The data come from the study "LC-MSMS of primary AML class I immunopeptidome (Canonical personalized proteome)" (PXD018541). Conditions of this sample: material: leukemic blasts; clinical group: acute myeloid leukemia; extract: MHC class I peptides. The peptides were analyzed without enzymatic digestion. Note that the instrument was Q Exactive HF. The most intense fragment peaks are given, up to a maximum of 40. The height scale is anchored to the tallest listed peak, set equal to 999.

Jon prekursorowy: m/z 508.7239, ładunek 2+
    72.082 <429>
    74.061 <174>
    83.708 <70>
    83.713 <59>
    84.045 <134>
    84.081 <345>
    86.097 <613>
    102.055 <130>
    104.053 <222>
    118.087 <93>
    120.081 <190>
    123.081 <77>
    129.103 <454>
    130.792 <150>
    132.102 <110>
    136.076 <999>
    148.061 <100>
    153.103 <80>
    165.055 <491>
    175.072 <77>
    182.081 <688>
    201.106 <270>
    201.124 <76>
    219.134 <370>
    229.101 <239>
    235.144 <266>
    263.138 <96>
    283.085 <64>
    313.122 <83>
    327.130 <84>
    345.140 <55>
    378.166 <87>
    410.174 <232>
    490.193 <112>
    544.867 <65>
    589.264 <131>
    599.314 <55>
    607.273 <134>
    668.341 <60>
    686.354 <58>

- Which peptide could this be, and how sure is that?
  YVDAGTPMY (99%)

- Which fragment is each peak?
  182.081	y(1)
313.122	y(2)
410.174	y(3)
263.138	b(2)
378.166	b(3)
607.273	b(6)
589.264	b(6)-H2O
235.144	a(2)
201.106	int PM-CO
229.101	int PM
345.140	int DAGT
72.082	V immonium
74.061	T immonium
104.053	M immonium
136.076	Y immonium

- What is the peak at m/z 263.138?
  Identity of m/z 263.138: b(2) - the first 2 residues (YV), charge 1+.

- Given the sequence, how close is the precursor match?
  Error +1.1 ppm vs. calculated m/z 508.7233.

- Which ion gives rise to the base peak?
  That's Y immonium at m/z 136.076, in other words the immonium ion of tyrosine.